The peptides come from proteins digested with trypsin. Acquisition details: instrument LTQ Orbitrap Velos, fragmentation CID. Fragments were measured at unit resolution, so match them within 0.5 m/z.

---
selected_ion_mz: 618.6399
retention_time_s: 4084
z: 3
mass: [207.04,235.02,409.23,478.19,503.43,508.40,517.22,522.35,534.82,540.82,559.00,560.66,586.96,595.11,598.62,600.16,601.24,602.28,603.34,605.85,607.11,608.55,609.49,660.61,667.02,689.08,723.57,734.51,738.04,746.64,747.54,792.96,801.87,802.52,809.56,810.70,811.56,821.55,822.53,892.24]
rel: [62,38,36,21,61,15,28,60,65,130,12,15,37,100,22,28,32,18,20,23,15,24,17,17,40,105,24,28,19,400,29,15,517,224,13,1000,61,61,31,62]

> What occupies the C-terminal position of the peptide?
K, that is, lysine.

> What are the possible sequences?
AYQDGFHDVSLVLFDK
Confidence in the match: confident, 99%

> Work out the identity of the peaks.
| m/z | ion |
|---|---|
| 810.70 | y14^2 |
| 746.64 | y13^2 |
| 540.82 | y14^3 |
| 689.08 | y12^2 |
| 595.11 | y15^3 |
| 892.24 | y15^2 |
| 821.55 | y7 |
| 522.35 | y4 |
| 667.02 | b12^2 |
| 235.02 | b2 |
| 586.96 | y10^2 |
| 409.23 | y3 |
| 822.53 | y7+i |
| 734.51 | y6 |
| 723.57 | b13^2 |
| 478.19 | b4 |
| 603.34 | y5-H2O |

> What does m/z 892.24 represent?
The ion y15^2 gives the peak at m/z 892.24; it corresponds to the last 15 residues (YQDGFHDVSLVLFDK), charge 2+.